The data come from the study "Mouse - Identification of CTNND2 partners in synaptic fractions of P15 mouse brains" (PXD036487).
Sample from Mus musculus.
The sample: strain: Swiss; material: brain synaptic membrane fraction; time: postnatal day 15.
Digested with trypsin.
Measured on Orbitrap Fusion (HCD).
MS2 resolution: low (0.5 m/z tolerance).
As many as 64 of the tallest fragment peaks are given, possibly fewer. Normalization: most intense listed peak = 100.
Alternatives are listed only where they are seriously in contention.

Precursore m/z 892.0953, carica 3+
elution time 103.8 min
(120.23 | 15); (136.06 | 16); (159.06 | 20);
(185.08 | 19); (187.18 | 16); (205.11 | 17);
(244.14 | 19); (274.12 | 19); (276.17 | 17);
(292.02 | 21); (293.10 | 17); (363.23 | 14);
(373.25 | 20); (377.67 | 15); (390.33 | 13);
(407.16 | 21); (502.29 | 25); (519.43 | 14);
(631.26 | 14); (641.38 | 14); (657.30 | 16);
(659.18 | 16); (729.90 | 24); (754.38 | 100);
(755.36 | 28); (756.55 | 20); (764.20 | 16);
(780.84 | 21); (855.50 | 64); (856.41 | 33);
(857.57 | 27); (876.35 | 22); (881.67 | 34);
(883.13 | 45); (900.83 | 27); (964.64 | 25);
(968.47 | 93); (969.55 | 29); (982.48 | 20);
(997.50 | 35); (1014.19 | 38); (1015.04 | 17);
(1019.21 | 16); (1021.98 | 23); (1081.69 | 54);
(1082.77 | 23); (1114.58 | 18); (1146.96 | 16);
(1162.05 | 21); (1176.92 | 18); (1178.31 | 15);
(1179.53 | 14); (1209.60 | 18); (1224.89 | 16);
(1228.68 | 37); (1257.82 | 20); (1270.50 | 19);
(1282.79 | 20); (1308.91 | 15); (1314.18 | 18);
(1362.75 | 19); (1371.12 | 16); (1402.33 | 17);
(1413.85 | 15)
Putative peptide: FGSVQEYEACFGQFILTPHIMTR [0.99]
Molecular formula: C122H180N30O34S2 | Monoisotopic mass: 2673.2720 Da | Bonds covered: 13 of 22 | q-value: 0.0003 | Species: Mus musculus | Order not shown by the fragments: F1-G2, V4-E6, Y7-C10, G12-Q13, H19-I20, T22-R23
Fragment matches: 136.06 -> imm(Y), 205.11 -> b2, 274.12 -> b3-H2O, 276.17 -> y2, 292.02 -> b3, 363.23 -> a4, 373.25 -> b4-H2O, 377.67 -> y6^2+, 407.16 -> y3, 502.29 -> y4-H2O or b5-NH3, 631.26 -> b11^2+ or b6-NH3, 657.30 -> y5, 754.38 -> y6, 755.36 -> y6 isotope, 780.84 -> y13^2+, 855.50 -> y7, 856.41 -> y7 isotope, 968.47 -> y8, 969.55 -> y8 isotope, 1014.19 -> y17^2+, 1081.69 -> y9, 1082.77 -> y9 isotope, 1228.68 -> y10, 1413.85 -> y12